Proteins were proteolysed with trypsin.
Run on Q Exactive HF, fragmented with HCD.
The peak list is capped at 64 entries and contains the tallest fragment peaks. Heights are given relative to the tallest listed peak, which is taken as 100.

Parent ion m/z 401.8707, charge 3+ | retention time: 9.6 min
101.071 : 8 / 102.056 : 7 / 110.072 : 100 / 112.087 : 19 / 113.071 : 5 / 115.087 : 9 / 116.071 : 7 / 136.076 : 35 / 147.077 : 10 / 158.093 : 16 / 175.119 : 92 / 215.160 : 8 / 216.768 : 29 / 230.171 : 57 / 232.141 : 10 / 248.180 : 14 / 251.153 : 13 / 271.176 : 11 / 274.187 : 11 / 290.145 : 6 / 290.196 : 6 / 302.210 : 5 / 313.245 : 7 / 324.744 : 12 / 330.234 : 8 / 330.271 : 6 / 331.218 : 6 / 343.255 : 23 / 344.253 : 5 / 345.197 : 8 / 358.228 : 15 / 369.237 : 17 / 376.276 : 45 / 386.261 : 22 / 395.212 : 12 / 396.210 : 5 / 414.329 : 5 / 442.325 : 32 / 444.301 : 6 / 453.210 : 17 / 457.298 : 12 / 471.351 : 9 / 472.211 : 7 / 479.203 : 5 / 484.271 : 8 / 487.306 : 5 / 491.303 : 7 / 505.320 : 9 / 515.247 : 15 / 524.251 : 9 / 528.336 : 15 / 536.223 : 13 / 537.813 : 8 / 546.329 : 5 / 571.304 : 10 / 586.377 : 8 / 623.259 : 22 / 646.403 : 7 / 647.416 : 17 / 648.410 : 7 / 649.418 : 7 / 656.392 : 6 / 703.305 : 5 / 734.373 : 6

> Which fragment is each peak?
immonium R-NH3 = 112.087; immonium Y = 136.076; y1-NH3 = 158.093; y1 = 175.119; whole tag = 230.171; b2^2 = 251.153; y2 = 290.145; y3 = 453.210; b2-NH3 = 484.271; b6^2 = 515.247; b3-NH3 = 571.304; y5 = 703.305; b4-NH3 = 734.373

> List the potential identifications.
(+229.16)-RDSYYDR
Conf.: 95%

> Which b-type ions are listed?
b2 and b6.

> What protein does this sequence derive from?
Transformer 2 alpha (Tra2a, A0A8J8Y9E0), residues 261 to 267.

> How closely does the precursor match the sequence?
Referenced to the computed m/z of 401.8700, the error is +1.6 ppm.